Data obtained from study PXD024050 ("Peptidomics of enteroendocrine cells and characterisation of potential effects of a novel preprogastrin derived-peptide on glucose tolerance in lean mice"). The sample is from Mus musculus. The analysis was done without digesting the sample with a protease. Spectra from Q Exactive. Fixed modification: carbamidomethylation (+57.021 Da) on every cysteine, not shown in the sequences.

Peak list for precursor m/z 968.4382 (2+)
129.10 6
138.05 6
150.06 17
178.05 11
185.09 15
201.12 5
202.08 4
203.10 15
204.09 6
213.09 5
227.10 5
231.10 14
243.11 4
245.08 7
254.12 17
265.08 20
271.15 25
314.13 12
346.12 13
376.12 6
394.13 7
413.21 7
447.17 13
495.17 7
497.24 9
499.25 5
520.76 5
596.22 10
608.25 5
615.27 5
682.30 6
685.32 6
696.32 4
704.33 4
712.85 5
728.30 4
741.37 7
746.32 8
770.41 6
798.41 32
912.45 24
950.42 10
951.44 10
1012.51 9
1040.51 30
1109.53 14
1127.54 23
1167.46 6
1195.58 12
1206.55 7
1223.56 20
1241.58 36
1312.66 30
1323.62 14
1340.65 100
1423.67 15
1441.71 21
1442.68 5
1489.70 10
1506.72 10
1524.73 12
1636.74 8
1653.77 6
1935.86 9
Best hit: NRPETSLNQSNVTTEDM
Chance of being right: 99%
PTMs: none
Elemental formula: C76H126N24O33S
Calculated monoisotopic mass: 1934.8640 Da
Precursor error: -1.1 ppm
Share of listed intensity explained: 74%
Backbone bonds with an ion: 13 of 16
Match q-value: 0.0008
Precursor neutral mass: 1934.862 Da
Fragment annotation:
- 150.06: y1
- 185.09: TT-H2O internal
- 201.12: SL internal
- 202.08: SN internal
- 203.10: TT internal
- 213.09: ET-H2O internal
- 227.10: PE internal
- 231.10: ET internal
- 243.11: NQ internal
- 245.08: ED internal
- 254.12: b2-NH3
- 265.08: y2
- 271.15: b2
- 346.12: TED internal
- 376.12: y3-H2O
- 394.13: y3
- 447.17: TTED internal
- 495.17: y4
- 497.24: b4
- 520.76: b9^2
- 596.22: y5
- 685.32: b6
- 712.85: b13-NH3^2
- 770.41: a7
- 798.41: b7
- 912.45: b8
- 1012.51: a9
- 1040.51: b9
- 1109.53: b10-H2O
- 1127.54: b10
- 1241.58: b11
- 1312.66: a12
- 1323.62: b12-NH3
- 1340.65: b12
- 1441.71: b13
- 1524.73: b14-H2O
- 1653.77: b15-H2O
- 1935.86: prec